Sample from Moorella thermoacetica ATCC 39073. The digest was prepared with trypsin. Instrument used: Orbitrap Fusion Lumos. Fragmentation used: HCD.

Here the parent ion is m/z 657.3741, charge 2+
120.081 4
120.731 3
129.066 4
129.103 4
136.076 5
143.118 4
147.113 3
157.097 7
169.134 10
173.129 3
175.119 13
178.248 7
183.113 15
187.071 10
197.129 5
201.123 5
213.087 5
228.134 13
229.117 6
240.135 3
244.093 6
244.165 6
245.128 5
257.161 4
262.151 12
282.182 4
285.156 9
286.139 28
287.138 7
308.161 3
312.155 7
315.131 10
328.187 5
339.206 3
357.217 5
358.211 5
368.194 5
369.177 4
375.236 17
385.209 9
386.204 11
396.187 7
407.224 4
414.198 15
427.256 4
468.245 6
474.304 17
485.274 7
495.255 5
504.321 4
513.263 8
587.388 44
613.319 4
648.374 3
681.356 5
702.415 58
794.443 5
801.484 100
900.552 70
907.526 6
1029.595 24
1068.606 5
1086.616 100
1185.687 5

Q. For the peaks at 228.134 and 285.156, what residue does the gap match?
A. The peaks are 57.022 apart, matching glycine (G) with residue mass 57.021.

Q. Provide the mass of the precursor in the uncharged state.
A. Take the m/z, subtract 1.00728, multiply what remains by 2, and you get 1312.734 Da.

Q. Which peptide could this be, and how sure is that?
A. GAVGEVVDLVLSR, almost certain, 99%

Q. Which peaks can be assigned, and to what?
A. y1+ 175.119 | y2+ 262.151 | y3+ 375.236 | y4+ 474.304 | y5+ 587.388 | y6+ 702.415 | y7+ 801.484 | y8+ 900.552 | y9+ 1029.595 | y10+ 1086.616 | y11+ 1185.687 | b2+ 129.066 | b3+ 228.134 | b4+ 285.156 | b5+ 414.198 | b6+ 513.263 | y2-NH3+ 245.128 | y3-NH3+ 358.211 | y10-H2O+ 1068.606 | b5-H2O+ 396.187 | b6-H2O+ 495.255 | a4+ 257.161 | a5+ 386.204 | a6+ 485.274 | precursor-H2O++ 648.374 | internal VG-CO 129.103 | internal VG 157.097 | internal LS-CO 173.129 | internal LS-H2O 183.113 | internal GE 187.071 | internal LS 201.123 | internal EV 229.117 | internal VGE 286.139 | internal EVV 328.187 | internal VGEV 385.209 | internal VVDL 427.256

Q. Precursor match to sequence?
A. A theoretical m/z of 657.3748 puts the error at -1.1 ppm.